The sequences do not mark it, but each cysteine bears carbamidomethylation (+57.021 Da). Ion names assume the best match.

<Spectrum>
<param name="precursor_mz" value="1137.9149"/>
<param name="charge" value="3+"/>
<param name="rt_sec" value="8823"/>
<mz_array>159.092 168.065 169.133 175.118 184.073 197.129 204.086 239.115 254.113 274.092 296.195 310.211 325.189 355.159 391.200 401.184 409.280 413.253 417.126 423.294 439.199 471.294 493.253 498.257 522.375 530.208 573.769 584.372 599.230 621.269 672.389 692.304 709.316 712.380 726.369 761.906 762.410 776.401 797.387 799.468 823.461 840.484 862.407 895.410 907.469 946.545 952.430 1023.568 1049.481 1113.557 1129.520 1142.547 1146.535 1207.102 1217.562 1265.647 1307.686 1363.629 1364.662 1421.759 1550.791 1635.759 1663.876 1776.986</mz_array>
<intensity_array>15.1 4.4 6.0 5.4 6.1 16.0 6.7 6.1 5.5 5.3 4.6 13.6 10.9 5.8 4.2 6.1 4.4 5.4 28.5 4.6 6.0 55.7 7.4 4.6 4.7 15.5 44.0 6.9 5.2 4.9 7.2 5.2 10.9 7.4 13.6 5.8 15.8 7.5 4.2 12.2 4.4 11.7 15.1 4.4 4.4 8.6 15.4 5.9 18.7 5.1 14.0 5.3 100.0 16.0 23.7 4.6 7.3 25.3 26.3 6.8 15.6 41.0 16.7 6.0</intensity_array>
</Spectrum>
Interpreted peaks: 175.118: y1, 493.253: y4, 709.316: y6, 895.410: y7, 952.430: y8, 1049.481: y9, 1146.535: y10, 573.769: y10^2, 1217.562: y11, 1364.662: y12, 1635.759: y15, 197.129: b2, 296.195: b3, 409.280: b4, 522.375: b5, 1307.686: b12, 1550.791: b14, 1663.876: b15, 1776.986: b16, 692.304: y6-NH3, 439.199: y7-H2O^2, 1129.520: y10-NH3, 169.133: a2, 310.211: PVL internal, 413.253: WIL internal, 423.294: PVLL internal, 159.092: W immonium
Matches:
- VPVLLGVTN(+0.98)HEFGWILPSSFAPPGWSEGFNR (85%)
PTMs: deamidation on N9; Matched intensity: 55%; Bonds covered: 17 of 30; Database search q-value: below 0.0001; Neutral mass: 3410.723 Da

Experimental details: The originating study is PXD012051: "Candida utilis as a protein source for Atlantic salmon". Species of origin: Salmo salar. Sample details: material: blood plasma. The digest was prepared with trypsin. These spectra were measured on Q Exactive.